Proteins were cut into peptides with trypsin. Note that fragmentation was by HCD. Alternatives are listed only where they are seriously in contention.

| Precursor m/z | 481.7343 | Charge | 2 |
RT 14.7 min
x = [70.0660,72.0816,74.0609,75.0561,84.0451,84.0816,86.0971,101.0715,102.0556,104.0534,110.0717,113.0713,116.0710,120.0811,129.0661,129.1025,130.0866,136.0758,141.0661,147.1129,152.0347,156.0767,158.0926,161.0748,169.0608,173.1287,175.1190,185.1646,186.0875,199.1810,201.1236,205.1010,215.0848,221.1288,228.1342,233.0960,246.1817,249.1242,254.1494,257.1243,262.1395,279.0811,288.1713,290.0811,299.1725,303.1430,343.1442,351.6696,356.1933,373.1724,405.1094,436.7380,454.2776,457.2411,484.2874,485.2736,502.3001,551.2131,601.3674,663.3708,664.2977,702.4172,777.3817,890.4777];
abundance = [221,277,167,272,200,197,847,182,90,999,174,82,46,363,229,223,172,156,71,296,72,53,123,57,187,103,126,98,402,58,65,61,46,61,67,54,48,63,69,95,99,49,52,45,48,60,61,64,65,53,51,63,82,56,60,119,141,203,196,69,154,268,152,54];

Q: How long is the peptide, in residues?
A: 8 residues in total.

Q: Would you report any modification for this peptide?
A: Yes. Reportable: carbamidomethylation on C5.

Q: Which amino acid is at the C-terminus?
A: K, lysine.

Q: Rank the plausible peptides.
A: {"GQLIC[+57.0215]EDK": "99%"}

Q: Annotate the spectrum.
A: 84.0451 is immonium E-H2O, 84.0816 is immonium K-NH3, 86.0971 is immonium L/I, 101.0715 is immonium Q, 102.0556 is immonium E, 129.1025 is y1-H2O, 130.0866 is y1-NH3, 147.1129 is y1, 158.0926 is a2, 169.0608 is b2-NH3, 186.0875 is b2, 262.1395 is y2, 299.1725 is b3, 373.1724 is y3-H2O, 405.1094 is int(C[+57.0215]ED), 551.2131 is y4, 664.2977 is y5, 777.3817 is y6

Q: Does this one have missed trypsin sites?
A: Zero missed sites.

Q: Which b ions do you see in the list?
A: b2 and b3.

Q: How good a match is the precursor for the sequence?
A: Calculated m/z: 481.7342; error: +0.2 ppm.

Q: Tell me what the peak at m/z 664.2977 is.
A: m/z 664.2977 is due to y5, that is, the last 5 residues (ICEDK), charge 1+.